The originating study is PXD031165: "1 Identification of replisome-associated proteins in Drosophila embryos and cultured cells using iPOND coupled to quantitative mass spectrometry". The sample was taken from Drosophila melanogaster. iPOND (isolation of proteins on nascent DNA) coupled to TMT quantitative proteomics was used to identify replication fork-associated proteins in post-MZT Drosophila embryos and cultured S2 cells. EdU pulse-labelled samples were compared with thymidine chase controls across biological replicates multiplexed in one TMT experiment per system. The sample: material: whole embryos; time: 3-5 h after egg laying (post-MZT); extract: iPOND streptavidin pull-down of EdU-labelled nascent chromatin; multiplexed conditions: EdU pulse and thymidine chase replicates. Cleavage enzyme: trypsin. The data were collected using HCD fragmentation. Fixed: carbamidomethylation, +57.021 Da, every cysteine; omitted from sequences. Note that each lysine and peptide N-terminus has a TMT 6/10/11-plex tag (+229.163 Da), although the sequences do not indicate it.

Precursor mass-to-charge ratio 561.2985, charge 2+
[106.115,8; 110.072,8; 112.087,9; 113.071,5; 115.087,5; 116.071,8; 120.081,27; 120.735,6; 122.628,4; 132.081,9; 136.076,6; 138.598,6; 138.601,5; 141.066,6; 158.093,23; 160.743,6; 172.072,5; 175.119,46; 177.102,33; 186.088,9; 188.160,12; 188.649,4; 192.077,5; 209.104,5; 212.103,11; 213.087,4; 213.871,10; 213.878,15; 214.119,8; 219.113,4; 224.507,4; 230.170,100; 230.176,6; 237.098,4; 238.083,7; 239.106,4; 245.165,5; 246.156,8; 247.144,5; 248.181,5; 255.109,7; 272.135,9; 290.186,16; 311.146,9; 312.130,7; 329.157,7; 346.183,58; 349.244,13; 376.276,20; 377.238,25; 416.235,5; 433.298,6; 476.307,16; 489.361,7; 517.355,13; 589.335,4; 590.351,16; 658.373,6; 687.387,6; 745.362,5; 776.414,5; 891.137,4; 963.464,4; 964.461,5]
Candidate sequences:
- FVNADGNR: 95%
Mods: only the fixed ones
Formula: C45[13C]4H77N14[15N]O15
Calculated monoisotopic mass: 1120.5828 Da
Precursor mass error: -0.3 ppm
Peak annotations: {"immonium R-NH3": 112.09, "immonium F": 120.08, "y1-NH3": 158.09, "y1": 175.12, "tag ion": 230.17, "y2-NH3": 272.14, "y3-NH3": 329.16, "y3": 346.18, "a1": 349.24, "b1": 377.24, "b2": 476.31, "b3": 590.35, "y7": 745.36, "b5": 776.41}